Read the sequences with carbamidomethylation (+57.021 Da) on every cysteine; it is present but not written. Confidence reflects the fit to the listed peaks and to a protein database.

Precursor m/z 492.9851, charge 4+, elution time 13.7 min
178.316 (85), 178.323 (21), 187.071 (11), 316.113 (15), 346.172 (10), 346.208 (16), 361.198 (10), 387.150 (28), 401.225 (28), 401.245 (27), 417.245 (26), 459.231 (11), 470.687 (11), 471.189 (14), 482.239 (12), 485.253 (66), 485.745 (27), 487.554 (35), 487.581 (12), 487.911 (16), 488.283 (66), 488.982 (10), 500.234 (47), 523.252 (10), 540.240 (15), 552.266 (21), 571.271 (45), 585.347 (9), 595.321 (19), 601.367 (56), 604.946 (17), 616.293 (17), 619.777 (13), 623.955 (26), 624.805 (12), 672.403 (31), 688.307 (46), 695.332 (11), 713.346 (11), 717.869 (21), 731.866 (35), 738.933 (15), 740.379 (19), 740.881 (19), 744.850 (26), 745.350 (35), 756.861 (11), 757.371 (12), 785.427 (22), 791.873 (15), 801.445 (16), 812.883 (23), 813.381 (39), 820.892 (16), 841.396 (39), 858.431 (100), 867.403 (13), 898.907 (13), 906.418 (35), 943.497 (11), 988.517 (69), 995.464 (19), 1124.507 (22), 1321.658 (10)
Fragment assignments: y2 +WR = 361.198 | y11++ = 756.861 | y13++ +AG = 820.892 | y15+++ +DG = 604.946 | y16+++ +G = 623.955 | z3 +HWR = 482.239 | z4 +L = 595.321 | z8++ = 552.266 | z9++ +Q = 616.293 | z13++ = 812.883 | z14++ +G = 841.396 | z15++ +D = 898.907 | c4 = 346.172 | c9 = 867.403 | c10 +Q = 995.464 | c11 +E = 1124.507 | c12++ +N = 619.777 | c13++ +H = 688.307 | c14++ +L = 744.850 | c15++ +H = 813.381 | c16++ +W = 906.418 | c14++ 13C = 745.350
Interpretation: VGDGAGHQQQENHLHWR [very high, 99%]
Theoretical neutral mass: 1967.9099 Da; Matched intensity: 30%; Backbone bonds with an ion: 14 of 16; Neutral mass: 1967.911 Da; Residues whose order the peaks leave open: A5-G6, H7-Q8

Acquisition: Conditions of this sample: organism: Homo sapiens; method: Orbitrap Fusion Lumos, trypsin digest, EThcD. Cleavage enzyme: trypsin. Precursors were fragmented using EThcD.